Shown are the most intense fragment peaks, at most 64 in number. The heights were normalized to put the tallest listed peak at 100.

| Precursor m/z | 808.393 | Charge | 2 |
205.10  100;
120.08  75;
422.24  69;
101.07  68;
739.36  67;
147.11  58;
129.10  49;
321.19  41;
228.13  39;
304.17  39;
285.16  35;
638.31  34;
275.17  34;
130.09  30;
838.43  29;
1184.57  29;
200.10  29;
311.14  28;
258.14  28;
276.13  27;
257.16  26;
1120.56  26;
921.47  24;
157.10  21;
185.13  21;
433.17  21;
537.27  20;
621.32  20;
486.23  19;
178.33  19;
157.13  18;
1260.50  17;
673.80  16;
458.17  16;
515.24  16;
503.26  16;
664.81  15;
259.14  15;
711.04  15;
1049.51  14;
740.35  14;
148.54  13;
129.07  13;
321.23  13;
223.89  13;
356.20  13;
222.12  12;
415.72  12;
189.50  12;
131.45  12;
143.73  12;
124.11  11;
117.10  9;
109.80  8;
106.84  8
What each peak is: y1 +K = 147.11 | y2 +Q = 275.17 | y3 +F = 422.24 | y4 +D = 537.27 | y5 +T = 638.31 | y6 +T = 739.36 | y7 +V = 838.43 | y10 +AQM[+15.9949] = 1184.57 | b2 +FG = 205.10 | b3 +V = 304.17 | b5 +QA = 503.26 | y1-H2O = 129.10 | y1-NH3 = 130.09 | y2-NH3 = 258.14 | y8-CH4SO = 921.47 | y10-CH4SO = 1120.56 | b5-NH3 = 486.23 | internal-GV = 157.10 | internal-QA = 200.10 | internal-VQ = 228.13 | internal-FQ = 276.13 | internal-GVQ = 285.16 | Imm-Q = 101.07 | Imm-F = 120.08
Top candidate: FGVQAQM[+15.9949]VTTDFQK (very strong, 99%)
Molecular formula: C71H110N18O23S
Calculated monoisotopic mass: 1614.7712 Da
Intensity explained: 66%
Measured neutral mass: 1614.771 Da

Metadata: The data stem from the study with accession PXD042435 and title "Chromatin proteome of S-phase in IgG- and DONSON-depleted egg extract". This one is from Xenopus laevis. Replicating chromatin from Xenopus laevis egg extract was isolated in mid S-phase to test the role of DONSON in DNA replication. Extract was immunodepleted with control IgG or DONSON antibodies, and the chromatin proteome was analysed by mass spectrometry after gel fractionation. Sample conditions: material: egg extract replicating chromatin; fraction: band 10. Proteins were digested with trypsin. Data were collected on Orbitrap Fusion Lumos.